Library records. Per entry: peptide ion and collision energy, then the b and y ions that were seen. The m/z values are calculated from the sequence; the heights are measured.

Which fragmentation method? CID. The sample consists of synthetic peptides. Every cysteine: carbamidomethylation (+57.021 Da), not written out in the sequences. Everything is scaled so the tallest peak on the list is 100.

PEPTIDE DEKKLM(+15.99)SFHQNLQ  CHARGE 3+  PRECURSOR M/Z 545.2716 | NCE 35
187.090		0.03 b3²⁺
245.077		1.30 b2
260.160		3.35 y2
307.679		0.02 b5²⁺
320.164		0.01 y5²⁺
373.172		0.39 b3
374.203		0.77 y3
381.197		0.13 b6²⁺
424.713		0.49 b7²⁺
498.247		0.49 b8²⁺
501.267		19.67 b4
502.262		6.08 y4
510.732		0.50 y8²⁺
566.776		7.17 b9²⁺
567.274		7.17 y9²⁺
614.351		1.81 b5
630.806		4.33 b10²⁺
631.322		5.82 y10²⁺
639.321		1.06 y5
687.827		25.02 b11²⁺
695.369		8.80 y11²⁺
744.369		100.00 b12²⁺
759.890		0.11 y12²⁺
761.386		0.62 b6
786.389		0.19 y6
848.418		0.23 b7
873.421		0.33 y7
995.487		0.21 b8
1020.457		0.01 y8
1132.546		0.19 b9
1133.541		0.09 y9
1260.604		0.03 b10
1261.636		0.03 y10

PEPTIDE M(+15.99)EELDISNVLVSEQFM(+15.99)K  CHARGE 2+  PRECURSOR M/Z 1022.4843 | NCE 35
294.148		0.93 y2
406.128		7.26 b3
441.217		5.37 y3
499.255		0.11 y8²⁺
519.212		5.13 b4
569.275		8.91 y4
634.239		15.00 b5
649.326		0.09 y11²⁺
698.318		9.77 y5
747.323		15.55 b6
763.382		0.39 y13²⁺
785.350		100.00 y6
834.355		5.52 b7
884.418		39.16 y7
884.445		39.16 y15²⁺
948.398		3.96 b8
997.502		55.32 y8
1047.466		24.35 b9
1096.571		14.93 y9
1160.550		14.34 b10
1210.614		16.19 y10
1259.619		38.82 b11
1297.646		60.16 y11
1346.651		5.30 b12
1410.730		14.01 y12
1475.693		2.67 b13
1525.757		14.92 y13
1603.752		4.23 b14
1638.841		6.38 y14
1750.820		1.93 b15
1767.883		2.48 y15
1896.926		0.14 y16
1897.856		1.71 b16

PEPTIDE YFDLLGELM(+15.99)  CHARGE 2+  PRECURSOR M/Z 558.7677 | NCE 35
166.053		4.92 y1
279.137		45.61 y2
311.139		1.64 b2
408.180		5.74 y3
426.166		7.47 b3
465.201		100.00 y4
539.250		17.75 b4
578.285		23.33 y5
652.334		93.55 b5
691.370		4.91 y6
709.356		8.59 b6
806.396		1.88 y7
838.398		53.42 b7
951.482		12.88 b8
953.465		0.26 y8

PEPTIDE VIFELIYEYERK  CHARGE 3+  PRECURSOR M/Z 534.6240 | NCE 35
152.111		0.01 y2²⁺
213.160		5.75 b2
298.164		0.11 y4²⁺
303.214		0.20 y2
360.228		0.32 b3
362.685		0.05 y5²⁺
432.257		0.08 y3
444.217		0.30 y6²⁺
489.271		0.30 b4
500.759		0.56 y7²⁺
557.301		1.11 y8²⁺
595.320		0.06 y4
602.355		0.19 b5
621.822		2.43 y9²⁺
695.356		100.00 y10²⁺
715.439		0.28 b6
724.362		0.15 y5
728.380		0.34 b11²⁺
751.898		4.77 y11²⁺
887.426		0.09 y6
1007.545		0.02 b8

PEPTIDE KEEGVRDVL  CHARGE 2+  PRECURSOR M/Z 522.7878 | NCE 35
231.170		5.29 y2
258.145		7.08 b2
272.142		0.15 b5²⁺
301.187		0.13 y5²⁺
329.698		0.14 y6²⁺
346.197		0.25 y3
350.193		1.47 b6²⁺
387.187		8.04 b3
394.219		0.51 y7²⁺
407.706		58.54 b7²⁺
444.209		0.56 b4
457.241		49.56 b8²⁺
502.298		12.40 y4
543.277		2.96 b5
601.367		3.95 y5
658.388		42.97 y6
699.378		2.94 b6
787.431		76.42 y7
814.405		12.16 b7
913.474		3.27 b8
916.473		100.00 y8